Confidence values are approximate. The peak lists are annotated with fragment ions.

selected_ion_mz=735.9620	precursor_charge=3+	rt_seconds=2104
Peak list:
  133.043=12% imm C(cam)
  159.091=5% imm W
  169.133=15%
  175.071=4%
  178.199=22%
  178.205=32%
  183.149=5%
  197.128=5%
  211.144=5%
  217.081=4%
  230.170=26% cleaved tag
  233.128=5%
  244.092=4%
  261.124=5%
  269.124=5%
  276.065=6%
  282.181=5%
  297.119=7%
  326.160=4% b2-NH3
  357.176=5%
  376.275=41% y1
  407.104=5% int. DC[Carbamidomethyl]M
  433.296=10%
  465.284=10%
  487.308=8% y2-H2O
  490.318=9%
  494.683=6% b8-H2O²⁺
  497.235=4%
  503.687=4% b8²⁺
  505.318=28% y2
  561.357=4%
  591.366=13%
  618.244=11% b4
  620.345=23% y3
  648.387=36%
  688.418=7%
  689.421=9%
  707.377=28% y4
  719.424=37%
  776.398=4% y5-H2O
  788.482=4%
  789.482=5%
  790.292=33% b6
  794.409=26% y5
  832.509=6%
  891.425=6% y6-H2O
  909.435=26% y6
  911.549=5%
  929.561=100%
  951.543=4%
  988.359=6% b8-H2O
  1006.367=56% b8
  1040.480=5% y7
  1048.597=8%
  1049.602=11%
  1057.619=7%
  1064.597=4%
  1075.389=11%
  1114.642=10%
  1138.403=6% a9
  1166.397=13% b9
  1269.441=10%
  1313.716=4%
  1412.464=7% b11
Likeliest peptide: WRC[Carbamidomethyl]DGDTDC[Carbamidomethyl]MDSSDEK[TMT6plex] (prob. 0.99)
Modified residues: carbamidomethylation on C3, carbamidomethylation on C9 and a TMT 6/10/11-plex tag on K16; Theoretical neutral mass: 2204.8612 Da; Share of listed intensity explained: 46%; Bond coverage: 10 of 15; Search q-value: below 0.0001; Observed mass: 2204.864 Da; Residues whose order the peaks leave open: W1-D4, G5-D6, T7-D8

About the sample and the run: The sample material stems from Mus musculus. Experimental condition: run type: fraction series; material: liver; genotype: Hlcs floxed; time: 24 h fasted; tmt mix: eGFP-injected control and iCre-injected Hlcs liver knockout; fraction: 20. Cleavage enzyme: trypsin. The peptide ions were fragmented by HCD; the mass spectrometer was Orbitrap Fusion Lumos.